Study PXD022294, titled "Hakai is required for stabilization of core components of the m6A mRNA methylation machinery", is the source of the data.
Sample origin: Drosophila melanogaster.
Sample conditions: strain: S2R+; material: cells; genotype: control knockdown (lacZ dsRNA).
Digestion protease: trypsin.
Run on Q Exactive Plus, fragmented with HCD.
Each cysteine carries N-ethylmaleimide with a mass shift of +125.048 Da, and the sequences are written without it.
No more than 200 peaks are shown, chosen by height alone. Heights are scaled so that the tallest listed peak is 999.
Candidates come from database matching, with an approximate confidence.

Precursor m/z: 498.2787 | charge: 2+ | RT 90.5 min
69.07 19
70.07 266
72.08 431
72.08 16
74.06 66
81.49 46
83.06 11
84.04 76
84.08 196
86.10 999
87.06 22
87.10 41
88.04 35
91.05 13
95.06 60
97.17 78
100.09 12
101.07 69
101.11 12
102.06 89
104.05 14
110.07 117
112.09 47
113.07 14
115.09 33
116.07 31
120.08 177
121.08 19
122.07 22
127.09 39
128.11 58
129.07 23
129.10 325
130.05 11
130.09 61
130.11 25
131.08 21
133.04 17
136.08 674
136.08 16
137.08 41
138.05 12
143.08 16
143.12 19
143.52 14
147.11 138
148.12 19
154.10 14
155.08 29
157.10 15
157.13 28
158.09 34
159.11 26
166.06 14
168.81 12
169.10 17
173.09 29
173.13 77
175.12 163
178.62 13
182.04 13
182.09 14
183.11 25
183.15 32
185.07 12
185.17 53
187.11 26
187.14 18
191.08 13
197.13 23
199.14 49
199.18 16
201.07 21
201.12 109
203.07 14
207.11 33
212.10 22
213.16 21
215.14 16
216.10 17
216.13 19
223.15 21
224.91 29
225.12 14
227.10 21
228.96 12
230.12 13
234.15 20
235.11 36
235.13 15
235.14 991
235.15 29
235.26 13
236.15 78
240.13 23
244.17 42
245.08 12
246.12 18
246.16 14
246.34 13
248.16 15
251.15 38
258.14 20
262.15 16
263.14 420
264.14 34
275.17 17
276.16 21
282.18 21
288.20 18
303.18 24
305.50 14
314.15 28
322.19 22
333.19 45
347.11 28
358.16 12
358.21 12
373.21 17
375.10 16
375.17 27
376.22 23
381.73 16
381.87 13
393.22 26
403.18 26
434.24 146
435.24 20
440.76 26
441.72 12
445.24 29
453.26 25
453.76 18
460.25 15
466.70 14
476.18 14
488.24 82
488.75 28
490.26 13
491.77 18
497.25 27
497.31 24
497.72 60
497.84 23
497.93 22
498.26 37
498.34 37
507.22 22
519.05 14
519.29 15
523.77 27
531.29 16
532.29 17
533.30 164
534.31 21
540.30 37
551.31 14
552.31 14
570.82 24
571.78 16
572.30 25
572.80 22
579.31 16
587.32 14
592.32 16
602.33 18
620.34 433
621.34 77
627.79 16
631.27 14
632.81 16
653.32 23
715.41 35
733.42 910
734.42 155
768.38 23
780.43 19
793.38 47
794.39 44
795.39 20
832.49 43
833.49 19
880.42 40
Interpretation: YVLSVTASR [99%]
PTMs: none
Chemical formula: C44H74N12O14
Calculated mass: 994.5447 Da
Precursor error: -1.9 ppm
Share of listed intensity explained: 59%
Bonds covered: 8 of 8
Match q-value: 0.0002
Fragment matches: 72.08 imm. V | 74.06 imm. T | 86.10 imm. L/I | 87.10 imm. L/I M+1 | 112.09 imm. R-NH3 | 136.08 imm. Y | 137.08 imm. Y M+1 | 155.08 internal TA-H2O | 158.09 y1-NH3 | 159.11 internal SV-CO | 169.10 internal SV-H2O | 173.09 internal TA | 173.13 internal LS-CO | 175.12 y1 | 183.11 internal LS-H2O | 185.17 internal VL-CO | 187.11 internal SV | 201.12 internal LS | 213.16 internal VL | 235.14 a2 | 236.15 a2 M+1 | 262.15 y2 | 263.14 b2 | 264.14 b2 M+1 | 333.19 y3 | 376.22 b3 | 434.24 y4 | 435.24 y4 M+1 | 445.24 b4-H2O | 533.30 y5 | 534.31 y5 M+1 | 602.33 y6-H2O | 620.34 y6 | 621.34 y6 M+1 | 715.41 y7-H2O | 733.42 y7 | 734.42 y7 M+1 | 832.49 y8 | 833.49 y8 M+1